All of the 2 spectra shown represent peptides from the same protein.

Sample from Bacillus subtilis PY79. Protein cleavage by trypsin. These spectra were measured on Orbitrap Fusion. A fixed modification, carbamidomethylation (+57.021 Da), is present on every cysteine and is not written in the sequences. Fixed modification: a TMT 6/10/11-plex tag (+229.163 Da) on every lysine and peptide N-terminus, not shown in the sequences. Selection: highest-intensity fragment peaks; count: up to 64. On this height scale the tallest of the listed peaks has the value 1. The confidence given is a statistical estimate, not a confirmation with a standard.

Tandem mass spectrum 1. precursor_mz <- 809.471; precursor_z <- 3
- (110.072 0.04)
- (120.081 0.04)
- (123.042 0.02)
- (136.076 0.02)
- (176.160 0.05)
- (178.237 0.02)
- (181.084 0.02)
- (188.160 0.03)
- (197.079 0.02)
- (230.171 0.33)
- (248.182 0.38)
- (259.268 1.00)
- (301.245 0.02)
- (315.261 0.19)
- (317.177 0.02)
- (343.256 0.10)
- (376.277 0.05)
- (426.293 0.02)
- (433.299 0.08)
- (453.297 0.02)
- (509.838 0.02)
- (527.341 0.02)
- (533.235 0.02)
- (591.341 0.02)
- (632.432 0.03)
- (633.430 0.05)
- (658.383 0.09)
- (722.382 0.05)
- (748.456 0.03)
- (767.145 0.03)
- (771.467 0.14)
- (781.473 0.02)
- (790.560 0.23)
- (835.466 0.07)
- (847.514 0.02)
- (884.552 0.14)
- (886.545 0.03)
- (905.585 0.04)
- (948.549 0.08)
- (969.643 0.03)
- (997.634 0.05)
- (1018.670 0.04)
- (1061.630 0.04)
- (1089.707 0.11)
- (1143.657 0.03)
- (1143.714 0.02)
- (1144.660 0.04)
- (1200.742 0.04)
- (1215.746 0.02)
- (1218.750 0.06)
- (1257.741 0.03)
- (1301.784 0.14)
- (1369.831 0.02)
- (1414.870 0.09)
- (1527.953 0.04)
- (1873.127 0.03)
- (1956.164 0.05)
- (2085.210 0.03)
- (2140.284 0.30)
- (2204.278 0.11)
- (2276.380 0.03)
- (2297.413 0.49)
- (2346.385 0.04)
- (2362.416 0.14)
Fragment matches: 376.28 is y(1)+ | 433.30 is y(2)+ | 790.56 is y(3)+ | 905.59 is y(4)+ | 453.30 is y(4)++ | 1018.67 is y(5)+ | 509.84 is y(5)++ | 1089.71 is y(6)+ | 1218.75 is y(7)+ | 343.26 is b(1)+ | 591.34 is b(3)+ | 722.38 is b(4)+ | 835.47 is b(5)+ | 948.55 is b(6)+ | 1061.63 is b(7)+ | 1200.74 is y(7)-H2O+ | 1301.78 is y(8)-CH4SO+ | 1414.87 is y(9)-CH4SO+ | 1527.95 is y(10)-CH4SO+ | 1873.13 is y(13)-CH4SO+ | 426.29 is b(2)-CH4SO+ | 527.34 is b(3)-CH4SO+ | 658.38 is b(4)-CH4SO+ | 771.47 is b(5)-CH4SO+ | 884.55 is b(6)-CH4SO+ | 997.63 is b(7)-CH4SO+ | 315.26 is a(1)+ | 230.17 is cleaved tag
Match: IM[+15.9949]TMLLIM[+15.9949]EALDKGK
Est. probability: 95%

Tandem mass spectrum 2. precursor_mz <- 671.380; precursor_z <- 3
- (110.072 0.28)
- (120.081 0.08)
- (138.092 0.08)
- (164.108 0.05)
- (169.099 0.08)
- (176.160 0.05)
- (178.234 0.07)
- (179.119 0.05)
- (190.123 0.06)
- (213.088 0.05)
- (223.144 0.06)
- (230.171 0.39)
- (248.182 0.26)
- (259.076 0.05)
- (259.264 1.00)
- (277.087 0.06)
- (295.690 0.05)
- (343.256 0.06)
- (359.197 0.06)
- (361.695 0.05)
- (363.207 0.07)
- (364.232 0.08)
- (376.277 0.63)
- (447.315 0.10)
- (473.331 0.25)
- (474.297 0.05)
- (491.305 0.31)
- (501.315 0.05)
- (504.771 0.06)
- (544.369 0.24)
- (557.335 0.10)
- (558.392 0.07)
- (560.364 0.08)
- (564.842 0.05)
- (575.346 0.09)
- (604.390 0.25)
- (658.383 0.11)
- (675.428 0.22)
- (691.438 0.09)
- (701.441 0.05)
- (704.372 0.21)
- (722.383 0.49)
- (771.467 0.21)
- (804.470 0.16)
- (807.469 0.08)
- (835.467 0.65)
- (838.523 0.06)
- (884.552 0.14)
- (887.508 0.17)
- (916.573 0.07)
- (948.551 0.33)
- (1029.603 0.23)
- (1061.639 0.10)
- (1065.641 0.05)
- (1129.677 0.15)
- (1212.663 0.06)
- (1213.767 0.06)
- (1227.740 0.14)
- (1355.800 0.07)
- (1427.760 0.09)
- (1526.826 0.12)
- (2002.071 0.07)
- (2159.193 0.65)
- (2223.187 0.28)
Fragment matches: 376.28 is y(1)+ | 491.31 is y(2)+ | 604.39 is y(3)+ | 675.43 is y(4)+ | 804.47 is y(5)+ | 343.26 is b(1)+ | 474.30 is b(2)+ | 575.35 is b(3)+ | 722.38 is b(4)+ | 835.47 is b(5)+ | 948.55 is b(6)+ | 1061.64 is b(7)+ | 887.51 is y(6)-CH4SO+ | 557.34 is b(3)-H2O+ | 658.38 is b(4)-CH4SO+ | 704.37 is b(4)-H2O+ | 771.47 is b(5)-CH4SO+ | 884.55 is b(6)-CH4SO+ | 807.47 is a(5)+ | 230.17 is cleaved tag
Match: IMTM[+15.9949]LLIM[+15.9949]EALDK
Est. probability: 99%

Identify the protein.
D-alanyl-D-alanine carboxypeptidase DacF (dacF, P38422).

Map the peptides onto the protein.
IMTMLLIMEALDK (68-80), IMTMLLIMEALDKGK (68-82).

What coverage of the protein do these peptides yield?
15 of its 389 residues (4%).